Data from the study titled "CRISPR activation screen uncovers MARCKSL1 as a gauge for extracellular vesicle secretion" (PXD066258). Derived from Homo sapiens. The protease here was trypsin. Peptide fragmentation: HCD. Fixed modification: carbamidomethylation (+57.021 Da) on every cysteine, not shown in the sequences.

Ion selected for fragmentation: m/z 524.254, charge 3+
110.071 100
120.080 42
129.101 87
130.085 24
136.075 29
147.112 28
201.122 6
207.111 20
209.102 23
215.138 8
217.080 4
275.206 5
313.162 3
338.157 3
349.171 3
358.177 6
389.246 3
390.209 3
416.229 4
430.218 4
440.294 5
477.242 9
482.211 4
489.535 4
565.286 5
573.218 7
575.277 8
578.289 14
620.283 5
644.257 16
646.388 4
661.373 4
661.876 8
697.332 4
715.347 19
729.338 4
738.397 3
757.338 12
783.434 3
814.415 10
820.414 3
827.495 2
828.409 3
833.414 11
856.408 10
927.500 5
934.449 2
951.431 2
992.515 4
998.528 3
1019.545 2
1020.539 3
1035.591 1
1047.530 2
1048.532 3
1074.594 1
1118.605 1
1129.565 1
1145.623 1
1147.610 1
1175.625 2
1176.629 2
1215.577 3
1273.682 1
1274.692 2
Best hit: HAFGCALVHTSGWK [99%]
Modifications: only the fixed ones
Chemical formula: C71H103N21O18S
Share of listed intensity explained: 70%
Bond coverage: 10 of 13
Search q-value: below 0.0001
Source protein: Zinc phosphodiesterase ELAC protein 2 (ELAC2, Q9BQ52)
Measured neutral mass: 1569.740 Da
Fragment ions: 147.112 is y1+, 390.209 is y3+, 477.242 is y4+, 578.289 is y5+, 715.347 is y6+, 358.177 is y6++, 814.415 is y7+, 927.500 is y8+, 998.528 is y9+, 1215.577 is y11+, 209.102 is b2+, 573.218 is b5+, 644.257 is b6+, 757.338 is b7+, 856.408 is b8+, 129.101 is y1-H2O+, 130.085 is y1-NH3+, 697.332 is y6-H2O+, 349.171 is y6-H2O++, 338.157 is b3-H2O+, 828.409 is a8+, 110.071 is H immonium, 120.080 is F immonium